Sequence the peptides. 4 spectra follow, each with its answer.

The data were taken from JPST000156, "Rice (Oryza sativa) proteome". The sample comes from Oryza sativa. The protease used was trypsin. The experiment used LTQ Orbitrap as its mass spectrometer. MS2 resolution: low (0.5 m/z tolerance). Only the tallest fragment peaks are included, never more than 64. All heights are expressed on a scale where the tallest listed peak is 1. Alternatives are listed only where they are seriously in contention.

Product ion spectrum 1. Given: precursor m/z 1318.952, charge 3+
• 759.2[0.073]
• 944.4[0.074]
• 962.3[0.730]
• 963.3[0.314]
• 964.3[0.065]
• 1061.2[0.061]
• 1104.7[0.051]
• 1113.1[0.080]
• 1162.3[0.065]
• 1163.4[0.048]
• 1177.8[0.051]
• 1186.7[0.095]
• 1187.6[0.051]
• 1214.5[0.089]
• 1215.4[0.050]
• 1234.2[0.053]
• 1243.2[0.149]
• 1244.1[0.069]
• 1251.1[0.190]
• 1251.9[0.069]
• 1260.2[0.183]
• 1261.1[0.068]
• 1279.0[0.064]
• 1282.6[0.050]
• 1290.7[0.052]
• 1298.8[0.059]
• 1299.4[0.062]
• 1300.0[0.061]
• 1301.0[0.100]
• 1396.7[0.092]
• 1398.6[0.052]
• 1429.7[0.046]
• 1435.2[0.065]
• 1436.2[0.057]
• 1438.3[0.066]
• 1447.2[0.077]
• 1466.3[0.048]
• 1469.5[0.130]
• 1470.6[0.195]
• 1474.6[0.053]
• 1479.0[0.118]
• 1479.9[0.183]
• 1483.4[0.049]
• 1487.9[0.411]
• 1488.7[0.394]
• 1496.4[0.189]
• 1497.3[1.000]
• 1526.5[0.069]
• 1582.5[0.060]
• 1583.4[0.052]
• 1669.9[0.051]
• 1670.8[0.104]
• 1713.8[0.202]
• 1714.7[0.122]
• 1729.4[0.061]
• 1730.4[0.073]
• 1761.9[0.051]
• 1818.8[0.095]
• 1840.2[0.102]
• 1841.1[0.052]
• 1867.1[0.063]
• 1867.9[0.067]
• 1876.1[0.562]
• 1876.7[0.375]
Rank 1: FKHDSPGILSMANAGPNTNGSQFFIC(cam)TVPC(cam)SWLDGK isolated at M+1 (confidence 90%)
Measured neutral mass: 3953.834 Da (M+1 peak)
What each peak is: 944.4 [y8-18]; 962.3 [y8]; 963.3 [y8 M+1]; 1186.7 [b23^2]; 1214.5 [y21^2]; 1243.2 [y22^2]; 1251.1 [b24-18^2 or b34^3]; 1260.2 [b24^2]; 1396.7 [b26^2]; 1398.6 [b13]; 1447.2 [b27^2]; 1469.5 [b14]; 1479.9 [y27^2]; 1487.9 [b28-18^2]; 1496.4 [b28^2]; 1713.8 [y32^2]; 1761.9 [b32^2]; 1818.8 [b33^2]; 1840.2 [y34^2]; 1876.1 [b34^2]

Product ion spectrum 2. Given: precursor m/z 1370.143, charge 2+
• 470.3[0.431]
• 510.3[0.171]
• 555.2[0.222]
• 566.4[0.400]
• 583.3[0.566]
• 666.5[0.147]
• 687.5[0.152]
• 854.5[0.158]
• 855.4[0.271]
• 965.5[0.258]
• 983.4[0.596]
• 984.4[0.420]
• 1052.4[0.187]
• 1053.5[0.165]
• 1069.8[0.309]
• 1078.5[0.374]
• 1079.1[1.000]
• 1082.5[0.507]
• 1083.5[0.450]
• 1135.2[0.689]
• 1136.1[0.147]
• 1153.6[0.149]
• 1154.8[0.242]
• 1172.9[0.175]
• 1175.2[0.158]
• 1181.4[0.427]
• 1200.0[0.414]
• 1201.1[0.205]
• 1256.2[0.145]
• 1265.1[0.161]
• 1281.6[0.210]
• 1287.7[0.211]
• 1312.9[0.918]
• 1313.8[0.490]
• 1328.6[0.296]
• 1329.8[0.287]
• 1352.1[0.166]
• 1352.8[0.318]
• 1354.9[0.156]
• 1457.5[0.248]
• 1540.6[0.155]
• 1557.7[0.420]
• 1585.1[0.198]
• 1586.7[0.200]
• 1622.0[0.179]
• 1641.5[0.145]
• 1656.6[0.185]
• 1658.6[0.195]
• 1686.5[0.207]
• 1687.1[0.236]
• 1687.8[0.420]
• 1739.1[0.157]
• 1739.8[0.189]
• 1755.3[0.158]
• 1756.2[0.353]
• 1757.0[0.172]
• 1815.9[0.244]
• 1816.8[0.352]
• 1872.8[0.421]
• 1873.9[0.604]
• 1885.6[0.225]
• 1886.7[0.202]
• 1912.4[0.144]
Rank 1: NPEEIPWGETGAEFVVESTGVFTDK isolated at M+1 (confidence 99%)
Measured neutral mass: 2738.271 Da (M+1 peak)
What each peak is: 470.3 [b4]; 510.3 [y4]; 555.2 [a5]; 583.3 [b5]; 854.5 [y8]; 965.5 [y9-18]; 983.4 [y9]; 984.4 [y9 M+1]; 1052.4 [b9]; 1078.5 [y20^2]; 1082.5 [y10]; 1135.2 [y21^2]; 1153.6 [b10]; 1181.4 [y11]; 1200.0 [y22^2]; 1281.6 [b12]; 1312.9 [y24^2]; 1328.6 [y12]; 1540.6 [b14-17]; 1557.7 [b14]; 1656.6 [b15]; 1815.9 [y17]; 1872.8 [y18]; 1873.9 [y18 M+1]

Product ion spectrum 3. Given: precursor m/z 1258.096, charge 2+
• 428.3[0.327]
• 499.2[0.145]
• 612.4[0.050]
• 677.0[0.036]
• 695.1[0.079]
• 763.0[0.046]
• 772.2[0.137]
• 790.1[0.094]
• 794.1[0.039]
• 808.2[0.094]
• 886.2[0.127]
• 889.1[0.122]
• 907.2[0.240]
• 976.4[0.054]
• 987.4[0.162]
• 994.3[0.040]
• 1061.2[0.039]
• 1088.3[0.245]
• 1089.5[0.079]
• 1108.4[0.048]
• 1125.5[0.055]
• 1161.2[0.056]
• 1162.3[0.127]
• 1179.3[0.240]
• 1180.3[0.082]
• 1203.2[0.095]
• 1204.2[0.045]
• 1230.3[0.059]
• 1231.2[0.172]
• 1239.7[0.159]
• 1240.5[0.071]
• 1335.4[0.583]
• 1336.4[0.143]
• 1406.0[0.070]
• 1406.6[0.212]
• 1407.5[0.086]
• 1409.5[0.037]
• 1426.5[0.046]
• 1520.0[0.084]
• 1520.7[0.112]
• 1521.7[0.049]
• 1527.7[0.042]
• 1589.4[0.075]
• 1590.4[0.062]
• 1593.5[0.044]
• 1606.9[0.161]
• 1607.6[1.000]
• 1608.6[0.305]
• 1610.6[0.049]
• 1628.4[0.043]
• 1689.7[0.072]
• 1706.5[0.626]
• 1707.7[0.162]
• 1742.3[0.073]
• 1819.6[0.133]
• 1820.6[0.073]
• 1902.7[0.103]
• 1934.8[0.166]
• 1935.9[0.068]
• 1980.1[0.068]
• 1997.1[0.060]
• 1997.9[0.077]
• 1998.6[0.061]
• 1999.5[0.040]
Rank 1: YTSDIDIVSNASC(cam)TTNC(cam)LAPLAK isolated at M+1 (confidence 99%)
Measured neutral mass: 2514.177 Da (M+1 peak)
What each peak is: 428.3 [y4]; 499.2 [y5]; 612.4 [y6]; 677.0 [b6-18]; 695.1 [b6]; 772.2 [y7]; 790.1 [b7-18]; 808.2 [b7]; 886.2 [y8]; 889.1 [b8-18]; 907.2 [b8]; 976.4 [b9-18]; 987.4 [y9]; 994.3 [b9]; 1088.3 [y10]; 1089.5 [y10 M+1]; 1108.4 [b10]; 1125.5 [y21^2]; 1161.2 [b11-18]; 1162.3 [b11-17]; 1179.3 [b11]; 1180.3 [b11 M+1]; 1230.3 [y11-18]; 1335.4 [y12]; 1336.4 [y12 M+1]; 1406.6 [y13]; 1407.5 [y13 M+1]; 1409.5 [b13-17]; 1426.5 [b13]; 1520.7 [y14]; 1521.7 [y14 M+1]; 1527.7 [b14]; 1607.6 [y15]; 1608.6 [y15 M+1]; 1610.6 [b15-18]; 1628.4 [b15]; 1689.7 [y16-17]; 1706.5 [y16]; 1707.7 [y16 M+1]; 1819.6 [y17]; 1820.6 [y17 M+1]; 1902.7 [b17]; 1934.8 [y18]; 1935.9 [y18 M+1]

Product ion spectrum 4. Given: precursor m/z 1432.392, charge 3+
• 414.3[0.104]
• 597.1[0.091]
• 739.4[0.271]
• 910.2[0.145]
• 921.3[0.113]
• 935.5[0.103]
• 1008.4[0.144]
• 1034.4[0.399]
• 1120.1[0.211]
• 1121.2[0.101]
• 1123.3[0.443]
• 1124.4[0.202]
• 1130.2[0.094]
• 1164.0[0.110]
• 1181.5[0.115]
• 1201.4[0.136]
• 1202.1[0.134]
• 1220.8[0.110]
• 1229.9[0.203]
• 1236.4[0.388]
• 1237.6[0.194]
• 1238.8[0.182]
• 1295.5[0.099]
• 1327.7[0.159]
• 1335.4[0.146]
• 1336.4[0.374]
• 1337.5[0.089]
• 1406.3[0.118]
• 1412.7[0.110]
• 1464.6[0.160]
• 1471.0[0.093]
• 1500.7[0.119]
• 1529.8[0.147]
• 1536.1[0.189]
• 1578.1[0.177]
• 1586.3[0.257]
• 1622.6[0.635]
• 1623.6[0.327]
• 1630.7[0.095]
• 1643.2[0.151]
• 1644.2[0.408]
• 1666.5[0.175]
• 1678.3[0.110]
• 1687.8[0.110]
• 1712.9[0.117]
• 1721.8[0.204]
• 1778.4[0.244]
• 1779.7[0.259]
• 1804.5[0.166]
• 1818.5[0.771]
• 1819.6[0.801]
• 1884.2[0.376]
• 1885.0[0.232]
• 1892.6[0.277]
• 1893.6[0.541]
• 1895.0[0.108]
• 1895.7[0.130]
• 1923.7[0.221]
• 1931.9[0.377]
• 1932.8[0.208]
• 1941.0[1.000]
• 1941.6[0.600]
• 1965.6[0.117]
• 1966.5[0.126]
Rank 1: AAIRDPDPVVFLENELLYGESFPVSAEVLDSSFC(cam)LPIGK isolated at M+1 (confidence 99%)
Measured neutral mass: 4294.154 Da (M+1 peak)
What each peak is: 739.4 [b7]; 921.3 [y8]; 935.5 [b9]; 1008.4 [y9]; 1034.4 [b10]; 1120.1 [y21^2]; 1123.3 [y10]; 1124.4 [y10 M+1]; 1181.5 [b11]; 1201.4 [y22^2]; 1236.4 [y11]; 1237.6 [y11 M+1]; 1327.7 [b24-18^2]; 1335.4 [y12]; 1336.4 [b24^2]; 1464.6 [y13]; 1471.0 [b27-18^2]; 1500.7 [y27^2]; 1529.8 [b28^2]; 1586.3 [b29^2]; 1622.6 [y15]; 1623.6 [y15 M+1]; 1630.7 [y29^2]; 1644.2 [b30^2]; 1666.5 [b15]; 1678.3 [b31-18^2]; 1687.8 [b31^2]; 1721.8 [y16 or b32-18^2]; 1778.4 [y32^2]; 1804.5 [b33^2]; 1818.5 [y17]; 1819.6 [y17 M+1]; 1884.2 [y34^2 or b34^2]; 1931.9 [b35-18^2]; 1941.0 [b35^2]; 1941.6 [y35^2]; 1965.6 [y18]; 1966.5 [y18 M+1]